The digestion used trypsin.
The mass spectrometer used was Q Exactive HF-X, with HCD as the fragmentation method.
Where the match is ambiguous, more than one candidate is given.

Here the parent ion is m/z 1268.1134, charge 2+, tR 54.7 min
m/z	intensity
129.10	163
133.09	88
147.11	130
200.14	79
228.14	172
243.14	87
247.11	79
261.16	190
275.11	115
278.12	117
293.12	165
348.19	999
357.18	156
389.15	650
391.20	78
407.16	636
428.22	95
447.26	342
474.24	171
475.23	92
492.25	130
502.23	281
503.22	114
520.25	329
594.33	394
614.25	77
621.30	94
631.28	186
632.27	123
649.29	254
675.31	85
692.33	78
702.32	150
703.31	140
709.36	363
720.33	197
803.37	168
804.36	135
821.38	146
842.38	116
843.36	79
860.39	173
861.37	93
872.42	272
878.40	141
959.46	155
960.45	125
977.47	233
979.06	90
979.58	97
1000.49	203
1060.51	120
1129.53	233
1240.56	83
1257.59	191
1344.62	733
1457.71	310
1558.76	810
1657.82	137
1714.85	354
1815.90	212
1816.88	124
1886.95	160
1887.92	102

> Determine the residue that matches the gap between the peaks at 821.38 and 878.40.
The residue matching the gap of 57.02 is glycine (G), residue mass 57.02.

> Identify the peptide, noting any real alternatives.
{"EYNLEATGVTLSQEQYDFVSNK": "almost certain, 99%"}

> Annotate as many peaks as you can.
147.11 [y(1)], 261.16 [y(2)], 348.19 [y(3)], 447.26 [y(4)], 594.33 [y(5)], 709.36 [y(6)], 872.42 [y(7)], 1000.49 [y(8)], 1129.53 [y(9)], 1257.59 [y(10)], 1344.62 [y(11)], 1457.71 [y(12)], 1558.76 [y(13)], 1657.82 [y(14)], 1714.85 [y(15)], 1815.90 [y(16)], 293.12 [b(2)], 407.16 [b(3)], 520.25 [b(4)], 649.29 [b(5)], 720.33 [b(6)], 821.38 [b(7)], 878.40 [b(8)], 977.47 [b(9)], 129.10 [y(1)-18], 692.33 [y(6)-17], 1240.56 [y(10)-17], 275.11 [b(2)-18], 389.15 [b(3)-18], 502.23 [b(4)-18], 503.22 [b(4)-17], 631.28 [b(5)-18], 632.27 [b(5)-17], 702.32 [b(6)-18], 703.31 [b(6)-17], 803.37 [b(7)-18], 804.36 [b(7)-17], 860.39 [b(8)-18], 861.37 [b(8)-17], 959.46 [b(9)-18], 960.45 [b(9)-17], 1060.51 [b(10)-18], 492.25 [a(4)], 621.30 [a(5)], 200.14 [int. NL-28], 228.14 [int. NL], 243.14 [int. LE], 278.12 [int. YN], 357.18 [int. NLE], 391.20 [int. YNL], 428.22 [int. NLEA]

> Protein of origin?
Class I SAM-dependent methyltransferase (KII88_06175, A0AB35G0I6, Leuconostoc gelidum), residues 185 to 206.

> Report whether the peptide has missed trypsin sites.
Missed sites: 0.

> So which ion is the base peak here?
m/z 348.19 = y(3); the last 3 residues (SNK), charge 1+.

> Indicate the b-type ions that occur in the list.
b2, b3, b4, b5, b6, b7, b8 and b9.